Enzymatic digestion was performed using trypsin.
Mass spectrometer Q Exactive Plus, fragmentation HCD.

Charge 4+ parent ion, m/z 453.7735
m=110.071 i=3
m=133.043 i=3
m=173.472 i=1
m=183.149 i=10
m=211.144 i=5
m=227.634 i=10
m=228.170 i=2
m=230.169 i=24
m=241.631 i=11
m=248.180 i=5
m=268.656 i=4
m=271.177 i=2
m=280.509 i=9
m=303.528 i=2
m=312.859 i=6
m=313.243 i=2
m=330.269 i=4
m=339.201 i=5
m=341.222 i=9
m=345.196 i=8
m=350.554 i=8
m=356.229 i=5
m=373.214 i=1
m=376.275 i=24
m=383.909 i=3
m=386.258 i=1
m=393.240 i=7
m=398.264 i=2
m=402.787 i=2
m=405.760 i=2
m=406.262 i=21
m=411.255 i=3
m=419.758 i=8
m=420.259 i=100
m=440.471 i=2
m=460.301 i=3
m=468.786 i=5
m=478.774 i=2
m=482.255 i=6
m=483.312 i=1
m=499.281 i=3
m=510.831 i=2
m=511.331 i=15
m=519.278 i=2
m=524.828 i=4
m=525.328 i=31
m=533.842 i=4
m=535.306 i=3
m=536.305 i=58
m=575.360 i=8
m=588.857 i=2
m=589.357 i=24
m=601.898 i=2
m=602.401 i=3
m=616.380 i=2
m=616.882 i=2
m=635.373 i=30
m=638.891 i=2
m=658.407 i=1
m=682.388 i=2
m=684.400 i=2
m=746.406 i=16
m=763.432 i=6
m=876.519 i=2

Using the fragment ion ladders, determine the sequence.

Neutral precursor mass: 1811.065 Da, from m/z 453.7735 at charge 4+.

y series, C-terminal residue first, counted from water plus a proton (19.018):
y1 376.275: +357.257 = K(+229.16)
y2 536.305: +160.030 = C(+57.02)
y3 635.373: +99.068 = V
y4 763.432: +128.059 = Q
y5 876.519: +113.087 = L/I
Difference between MH+ and the last y ion: 935.55 = a gap, not read here

b series (read from the N-terminus; start 1.007, a proton):
b1 345.196: +344.189 = D with the terminal +229.16
b2 482.255: +137.059 = H

The complement of y 876.519 lies 454.31 from b 482.255: a gap that fits K(+229.16) + P (order open)

That gives (+229.16)-DH{454.31}LQVC(+57.02)K(+229.16); these steps do not settle the rest. Read L as L or I.

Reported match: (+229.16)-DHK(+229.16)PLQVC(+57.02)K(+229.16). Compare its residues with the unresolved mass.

K(+229.16)P weighs 454.311, for the gap of 454.31.
The peptide's calculated mass is 1811.070 Da.

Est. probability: 99%
Fragment annotation:
H immonium: 110.071
C(cam) immonium: 133.043
internal PL-CO: 183.149
internal PL: 211.144
cleaved tag: 230.169
b2++: 241.631
y2++: 268.656
b3+++: 280.509
b4+++: 312.859
internal PLQ: 339.201
b1: 345.196
b5+++: 350.554
y1: 376.275
b6+++: 393.240
b3-H2O++: 411.255
b3++: 420.259
b4++: 468.786
y6-NH3++: 478.774
b2: 482.255
y2-NH3: 519.278
b5++: 525.328
y2: 536.305
b6++: 589.357
y3: 635.373
b7++: 638.891
y4-NH3: 746.406
y4: 763.432
y5: 876.519